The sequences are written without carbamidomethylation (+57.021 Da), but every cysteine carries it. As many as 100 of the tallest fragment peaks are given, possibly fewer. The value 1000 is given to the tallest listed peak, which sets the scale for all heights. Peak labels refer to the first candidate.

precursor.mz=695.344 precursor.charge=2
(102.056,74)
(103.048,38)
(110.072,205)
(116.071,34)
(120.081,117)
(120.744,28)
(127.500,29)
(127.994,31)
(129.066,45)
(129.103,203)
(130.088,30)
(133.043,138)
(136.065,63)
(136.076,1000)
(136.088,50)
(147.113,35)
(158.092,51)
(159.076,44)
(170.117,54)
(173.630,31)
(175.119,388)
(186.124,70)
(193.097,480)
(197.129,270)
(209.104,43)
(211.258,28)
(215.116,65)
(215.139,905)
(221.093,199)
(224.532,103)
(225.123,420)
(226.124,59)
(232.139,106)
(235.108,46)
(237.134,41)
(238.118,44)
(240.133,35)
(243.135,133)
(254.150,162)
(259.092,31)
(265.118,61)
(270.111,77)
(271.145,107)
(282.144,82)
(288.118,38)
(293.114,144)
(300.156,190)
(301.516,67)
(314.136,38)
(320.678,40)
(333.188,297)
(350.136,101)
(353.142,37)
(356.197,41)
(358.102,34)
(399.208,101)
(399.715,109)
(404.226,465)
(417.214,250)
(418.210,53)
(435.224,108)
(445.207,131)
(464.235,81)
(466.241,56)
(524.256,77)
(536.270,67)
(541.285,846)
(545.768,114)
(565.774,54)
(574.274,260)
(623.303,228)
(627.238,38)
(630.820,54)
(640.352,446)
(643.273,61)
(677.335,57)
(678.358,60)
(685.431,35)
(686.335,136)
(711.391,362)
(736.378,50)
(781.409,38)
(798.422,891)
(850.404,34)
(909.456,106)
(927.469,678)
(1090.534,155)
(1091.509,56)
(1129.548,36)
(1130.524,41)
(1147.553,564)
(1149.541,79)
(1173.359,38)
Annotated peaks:
175.119,y1 +R
232.139,y2 +G
333.188,y3 +T
404.226,y4 +A
541.285,y5 +H
640.352,y6 +V
320.678,y6(2+)
711.391,y7 +A
356.197,y7(2+)
798.422,y8 +S
399.715,y8(2+)
927.469,y9 +E
464.235,y9(2+)
1090.534,y10 +Y
545.768,y10(2+)
1147.553,y11 +G
574.274,y11(2+)
630.820,y12(2+) +L
243.135,b2 +EL
300.156,b3 +G
158.092,y1-17
215.116,y2-17
524.256,y5-17
909.456,y9-18
1129.548,y11-18
1130.524,y11-17
225.123,b2-18
282.144,b3-18
445.207,b4-18
102.056,a1
215.139,a2
686.335,p-18(2+)
159.076,SA internal
193.097,GY-28 internal
209.104,HA internal
221.093,GY internal
237.134,VH internal
265.118,YE-28 internal
270.111,ESA-18 internal
288.118,ESA internal
293.114,YE internal
350.136,GYE internal
110.072,H immonium
136.076,Y immonium
226.124,b2-18 13C
Proposed peptide: ELGYESAVHATGR (prob. 0.99)
Modified residues: none
Formula: C59H92N18O21
Cleavages seen: 12 of 12
Precursor neutral mass: 1388.673 Da

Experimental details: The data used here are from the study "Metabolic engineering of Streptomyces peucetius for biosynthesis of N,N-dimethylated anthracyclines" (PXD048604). This one is from Streptomyces peucetius subsp. caesius. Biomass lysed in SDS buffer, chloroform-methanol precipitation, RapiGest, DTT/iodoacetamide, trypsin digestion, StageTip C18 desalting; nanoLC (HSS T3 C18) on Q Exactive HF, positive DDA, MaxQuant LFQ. Cleaved with trypsin. For these measurements the instrument was Q Exactive HF and fragmentation was done by HCD.